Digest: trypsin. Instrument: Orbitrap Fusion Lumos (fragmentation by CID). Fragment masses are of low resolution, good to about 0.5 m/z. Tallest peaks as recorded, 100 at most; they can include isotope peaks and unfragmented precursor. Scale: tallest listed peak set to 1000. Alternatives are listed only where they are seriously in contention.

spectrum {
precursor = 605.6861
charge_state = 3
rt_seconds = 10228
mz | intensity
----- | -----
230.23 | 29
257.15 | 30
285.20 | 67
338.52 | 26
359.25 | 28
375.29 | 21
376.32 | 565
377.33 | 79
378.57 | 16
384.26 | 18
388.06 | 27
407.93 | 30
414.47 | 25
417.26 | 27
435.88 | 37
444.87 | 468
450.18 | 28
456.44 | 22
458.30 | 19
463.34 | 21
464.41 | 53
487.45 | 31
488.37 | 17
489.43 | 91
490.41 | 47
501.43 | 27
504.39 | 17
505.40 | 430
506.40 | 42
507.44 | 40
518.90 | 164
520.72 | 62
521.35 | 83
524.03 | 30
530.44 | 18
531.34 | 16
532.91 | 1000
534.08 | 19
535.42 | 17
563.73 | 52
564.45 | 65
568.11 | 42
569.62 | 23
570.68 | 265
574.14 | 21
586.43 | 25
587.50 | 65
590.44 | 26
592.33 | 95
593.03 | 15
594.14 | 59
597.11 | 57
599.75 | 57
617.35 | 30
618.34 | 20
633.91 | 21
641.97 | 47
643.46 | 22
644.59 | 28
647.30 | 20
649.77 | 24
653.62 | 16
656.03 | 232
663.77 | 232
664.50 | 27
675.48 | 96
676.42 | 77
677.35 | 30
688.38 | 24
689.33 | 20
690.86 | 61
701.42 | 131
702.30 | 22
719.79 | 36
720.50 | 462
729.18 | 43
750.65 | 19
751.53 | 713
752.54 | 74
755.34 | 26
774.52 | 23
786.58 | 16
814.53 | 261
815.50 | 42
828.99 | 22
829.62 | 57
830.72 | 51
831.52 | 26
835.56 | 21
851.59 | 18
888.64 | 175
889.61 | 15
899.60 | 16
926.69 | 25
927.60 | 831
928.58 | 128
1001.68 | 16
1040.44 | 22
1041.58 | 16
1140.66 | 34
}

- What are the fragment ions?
  376.32,y1 +K(tmt)
505.40,y2 +E
751.53,y4 +FV
888.64,y5 +H
444.87,y5++
1001.68,y6 +L
501.43,y6++
729.18,y10++
359.25,b1 +(tmt)-E
458.30,b2 +V
701.42,b4 +EN
814.53,b5 +L
927.60,b6 +L
532.91,b7++ +H
656.03,b9++ +FV
720.50,b10++ +E
586.43,y3-H2O
377.33,y1 iso1
506.40,y2 iso1
702.30,b4 iso1
752.54,y4 iso1
815.50,b5 iso1
889.61,y5 iso1
928.58,b6 iso1

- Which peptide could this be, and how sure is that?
  (tmt)-EVENLLHFVEK(tmt) (confidence 0.99)

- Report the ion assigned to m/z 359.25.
  At m/z 359.25: b1, corresponding to the first residue (E), charge 1+.

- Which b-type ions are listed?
  b1, b2, b4, b5, b6, b7, b9 and b10.